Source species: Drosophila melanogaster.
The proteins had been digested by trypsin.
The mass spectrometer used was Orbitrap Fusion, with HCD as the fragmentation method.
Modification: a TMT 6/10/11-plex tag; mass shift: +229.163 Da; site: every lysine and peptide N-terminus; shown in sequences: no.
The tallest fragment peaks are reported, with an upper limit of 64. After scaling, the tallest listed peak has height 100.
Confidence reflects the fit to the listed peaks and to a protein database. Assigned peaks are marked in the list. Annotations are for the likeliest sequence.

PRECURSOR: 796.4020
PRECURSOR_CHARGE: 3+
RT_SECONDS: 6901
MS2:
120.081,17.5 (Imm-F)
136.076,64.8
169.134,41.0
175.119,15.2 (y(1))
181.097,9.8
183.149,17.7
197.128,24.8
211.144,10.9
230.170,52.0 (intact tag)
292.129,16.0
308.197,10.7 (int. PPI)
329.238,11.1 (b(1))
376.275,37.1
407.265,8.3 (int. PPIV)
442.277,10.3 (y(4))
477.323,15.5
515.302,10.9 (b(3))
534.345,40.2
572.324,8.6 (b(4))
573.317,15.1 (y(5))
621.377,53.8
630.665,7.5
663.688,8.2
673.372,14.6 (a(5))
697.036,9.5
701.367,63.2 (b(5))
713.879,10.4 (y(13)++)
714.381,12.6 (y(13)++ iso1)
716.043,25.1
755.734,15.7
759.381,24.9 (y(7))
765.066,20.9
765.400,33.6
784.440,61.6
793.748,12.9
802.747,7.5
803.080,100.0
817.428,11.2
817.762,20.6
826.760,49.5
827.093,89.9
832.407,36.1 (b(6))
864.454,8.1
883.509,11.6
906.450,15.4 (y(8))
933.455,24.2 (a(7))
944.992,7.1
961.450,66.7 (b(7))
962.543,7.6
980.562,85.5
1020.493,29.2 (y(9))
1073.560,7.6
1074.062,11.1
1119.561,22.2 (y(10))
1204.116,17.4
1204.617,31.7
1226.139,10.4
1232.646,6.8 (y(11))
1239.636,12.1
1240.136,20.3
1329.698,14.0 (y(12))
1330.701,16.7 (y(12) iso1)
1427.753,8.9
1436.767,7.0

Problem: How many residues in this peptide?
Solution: The peptide is 20 residues long.

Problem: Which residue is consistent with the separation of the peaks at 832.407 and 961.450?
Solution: Here the gap is 129.043, a match for glutamate (E) with its residue mass of 129.043.

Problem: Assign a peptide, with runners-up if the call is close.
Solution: VGEGEMEPPIVNFGEMGPIR
P(correct): 0.99

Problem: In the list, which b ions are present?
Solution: b1, b3, b4, b5, b6 and b7.

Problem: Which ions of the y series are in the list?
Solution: y1, y4, y5, y7, y8, y9, y10, y11, y12 and y13.